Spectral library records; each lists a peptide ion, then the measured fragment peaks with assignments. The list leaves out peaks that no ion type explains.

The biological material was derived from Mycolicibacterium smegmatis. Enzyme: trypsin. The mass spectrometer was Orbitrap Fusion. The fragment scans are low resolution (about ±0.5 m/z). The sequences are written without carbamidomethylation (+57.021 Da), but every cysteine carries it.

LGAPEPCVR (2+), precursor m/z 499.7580
(143.09 0.68) a2
(171.08 0.60) b2
(175.17 0.28) y1
(257.19 0.12) y2-NH3
(266.13 0.11) y4++
(531.27 1.00) y4
(532.24 0.39) y4 iso1
(642.37 0.19) y5-H2O
(643.29 0.27) y5-NH3
(660.36 0.15) y5
(757.45 0.40) y6
(758.33 0.25) y6 iso1
(828.48 0.59) y7
(829.43 0.32) y7 iso1
Match probability: 99%

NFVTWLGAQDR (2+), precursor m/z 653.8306
(120.21 0.22) immonium F
(159.10 0.35) immonium W
(175.08 0.76) y1
(234.10 0.88) a2
(244.15 0.36) b2-H2O
(262.11 0.54) b2
(344.19 0.18) b3-NH3
(361.18 0.51) b3
(445.22 0.19) b4-NH3
(546.23 0.68) y5
(659.30 0.39) y6
(845.47 0.48) y7
(946.49 1.00) y8
(947.51 0.19) y8 iso1
(1045.56 0.37) y9
Match probability: 99%

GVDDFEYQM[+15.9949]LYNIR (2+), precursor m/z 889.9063
(129.14 1.00) a2
(136.05 0.38) immonium Y
(157.10 0.57) b2
(175.09 0.66) y1
(244.12 0.25) a3
(272.11 0.34) b3
(387.13 0.26) b4
(402.24 0.60) y3
(403.20 0.21) y3 iso1
(506.21 0.26) a5
(565.27 0.49) y4
(678.33 0.48) y5
(825.37 0.37) y6
(953.54 0.25) y7
Match probability: 99%

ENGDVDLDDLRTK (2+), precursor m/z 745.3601
(129.13 0.72) y1-H2O
(147.11 0.57) y1
(226.13 0.91) b2-H2O
(283.15 0.37) b3-H2O
(301.24 0.44) b3
(416.23 0.36) b4
(488.52 0.39) y8++
(517.40 1.00) y4
(538.10 0.34) y9++
(595.44 0.34) y10++
(632.53 0.58) y5
(736.59 0.57) precursor-H2O++
(747.53 0.43) y6
(860.51 1.00) y7
(861.52 0.54) y7 iso1
(975.51 0.95) y8
(976.60 0.43) y8 iso1
(1074.57 0.57) y9
Match probability: 99%